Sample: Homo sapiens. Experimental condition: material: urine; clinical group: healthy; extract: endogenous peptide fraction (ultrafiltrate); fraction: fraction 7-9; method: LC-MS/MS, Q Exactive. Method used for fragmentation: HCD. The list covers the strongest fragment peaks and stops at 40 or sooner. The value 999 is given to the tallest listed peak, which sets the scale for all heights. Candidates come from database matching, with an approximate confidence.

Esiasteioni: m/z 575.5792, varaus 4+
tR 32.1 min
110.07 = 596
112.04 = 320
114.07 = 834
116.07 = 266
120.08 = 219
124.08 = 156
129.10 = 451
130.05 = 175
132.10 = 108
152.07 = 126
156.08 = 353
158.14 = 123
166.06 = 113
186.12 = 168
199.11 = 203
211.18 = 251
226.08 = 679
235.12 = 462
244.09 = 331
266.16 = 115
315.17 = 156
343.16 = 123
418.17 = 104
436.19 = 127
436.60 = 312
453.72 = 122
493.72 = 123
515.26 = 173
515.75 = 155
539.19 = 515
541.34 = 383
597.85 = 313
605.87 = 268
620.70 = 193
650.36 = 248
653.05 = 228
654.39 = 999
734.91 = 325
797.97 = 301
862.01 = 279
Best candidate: [+42.0106]-SNVPHKSSLPEGIRPGTVLRI (0.99)
Mods: acetylation on the N-terminus; Molecular formula: C101H171N31O30; Monoisotopic mass: 2298.2808 Da; Mass error: +3.0 ppm; Share of listed intensity explained: 52%; Protein match: Galectin-7 (LGALS7, P47929); Protein positions: 2-22; Organism: Homo sapiens; Neutral mass: 2298.288 Da; Stretches of unproven order: S7-L9, G12-R20
Fragment matches:
110.07 = 596 = H immonium
112.04 = 320 = unassigned
114.07 = 834 = unassigned
116.07 = 266 = unassigned
120.08 = 219 = unassigned
124.08 = 156 = unassigned
129.10 = 451 = unassigned
130.05 = 175 = b1
132.10 = 108 = y1
152.07 = 126 = unassigned
156.08 = 353 = unassigned
158.14 = 123 = unassigned
166.06 = 113 = unassigned
186.12 = 168 = unassigned
199.11 = 203 = unassigned
211.18 = 251 = unassigned
226.08 = 679 = b2-H2O
235.12 = 462 = int PH
244.09 = 331 = b2
266.16 = 115 = int HK
315.17 = 156 = a3
343.16 = 123 = b3
418.17 = 104 = unassigned
436.19 = 127 = unassigned
436.60 = 312 = y12+++
453.72 = 122 = unassigned
493.72 = 123 = unassigned
515.26 = 173 = unassigned
515.75 = 155 = unassigned
539.19 = 515 = unassigned
541.34 = 383 = y10++
597.85 = 313 = unassigned
605.87 = 268 = y11++
620.70 = 193 = y17+++
650.36 = 248 = int PHKSSL
653.05 = 228 = y18+++
654.39 = 999 = y12++
734.91 = 325 = unassigned
797.97 = 301 = y15++
862.01 = 279 = y16++